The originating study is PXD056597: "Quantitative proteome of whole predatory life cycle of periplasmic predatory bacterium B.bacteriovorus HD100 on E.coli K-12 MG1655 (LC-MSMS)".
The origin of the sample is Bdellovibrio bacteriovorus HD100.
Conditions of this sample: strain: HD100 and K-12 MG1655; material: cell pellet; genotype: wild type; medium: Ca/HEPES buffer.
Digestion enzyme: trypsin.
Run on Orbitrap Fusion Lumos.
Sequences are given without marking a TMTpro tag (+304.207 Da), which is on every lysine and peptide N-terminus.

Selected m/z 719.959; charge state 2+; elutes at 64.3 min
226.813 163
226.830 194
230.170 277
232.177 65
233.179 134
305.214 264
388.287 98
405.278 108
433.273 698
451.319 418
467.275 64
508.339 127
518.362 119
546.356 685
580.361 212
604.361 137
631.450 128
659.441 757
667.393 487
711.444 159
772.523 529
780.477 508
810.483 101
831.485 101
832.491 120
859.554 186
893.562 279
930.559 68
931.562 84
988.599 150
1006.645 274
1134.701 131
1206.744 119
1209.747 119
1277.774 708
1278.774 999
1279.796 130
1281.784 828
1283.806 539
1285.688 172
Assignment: QLILSEK
Est. probability: 99%
PTMs: only the fixed ones
Formula: C53[13C]14H117N11[15N]4O18
Monoisotopic mass: 1437.9052 Da
Matched intensity: 52%
Bonds covered: 6 of 6
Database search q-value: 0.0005
Order not fixed by the main ion series: none
What each peak is: 659.441: b3; 433.273: b1; 546.356: b2; 772.523: b4; 780.477: y4; 667.393: y3; 451.319: y1; 893.562: y5; 1006.645: y6; 305.214: whole tag; 580.361: y2; 859.554: b5; 711.444: p-NH3^2; 988.599: b6; 631.450: a3; 518.362: a2; 405.278: a1